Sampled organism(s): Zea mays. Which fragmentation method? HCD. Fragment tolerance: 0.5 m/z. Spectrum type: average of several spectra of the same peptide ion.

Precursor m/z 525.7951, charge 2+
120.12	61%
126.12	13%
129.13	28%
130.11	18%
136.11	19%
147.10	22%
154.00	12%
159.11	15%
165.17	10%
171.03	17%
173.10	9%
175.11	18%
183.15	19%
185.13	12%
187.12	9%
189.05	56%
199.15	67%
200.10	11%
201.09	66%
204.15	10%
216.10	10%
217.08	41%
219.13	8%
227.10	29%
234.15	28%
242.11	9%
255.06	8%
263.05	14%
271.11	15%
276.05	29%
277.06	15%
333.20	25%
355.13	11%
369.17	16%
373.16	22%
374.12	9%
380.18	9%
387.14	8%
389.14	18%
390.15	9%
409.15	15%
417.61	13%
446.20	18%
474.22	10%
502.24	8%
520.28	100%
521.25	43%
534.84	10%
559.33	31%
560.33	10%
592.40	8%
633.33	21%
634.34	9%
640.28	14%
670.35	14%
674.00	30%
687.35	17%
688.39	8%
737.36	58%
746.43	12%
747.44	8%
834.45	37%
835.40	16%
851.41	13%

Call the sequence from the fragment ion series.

The 2+ precursor ion, m/z 525.7951, has neutral mass 1049.576 Da.

y ions, from the C-terminus, starting at water plus a proton (19.018):
y1 147.10: +128.08 = K/Q
y2 234.15: +87.05 = S
y3 333.20: +99.05 = V
y4 446.20: +113.00 = L/I
y5 559.33: +113.13 = L/I
y6 687.35: +128.02 = K/Q
y7 834.45: +147.10 = F
Subtracting the last y ion from MH+: 216.13 = perhaps C + L/I, or D + T, or E + S (order unknown)

Reading, N- to C-terminus: [216.13]F(K/Q)LLVS(K/Q) (unresolved stretches are given as masses). Any L could be I.

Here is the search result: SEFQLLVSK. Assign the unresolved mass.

216.13: SE, 216.075 by calculation
Total: 1049.576 Da calculated, 1049.576 Da from the precursor.

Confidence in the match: 0.99
Peaks accounted for: 120.12 is imm F; 129.13 is y1-H2O; 147.10 is y1; 189.05 is a2; 199.15 is b2-H2O; 216.10 is y2-H2O; 217.08 is b2; 234.15 is y2; 333.20 is y3; 446.20 is y4; 474.22 is b4-H2O; 559.33 is y5; 560.33 is y5 M+1; 670.35 is y6-NH3; 687.35 is y6; 688.39 is y6 M+1; 834.45 is y7; 835.40 is y7 M+1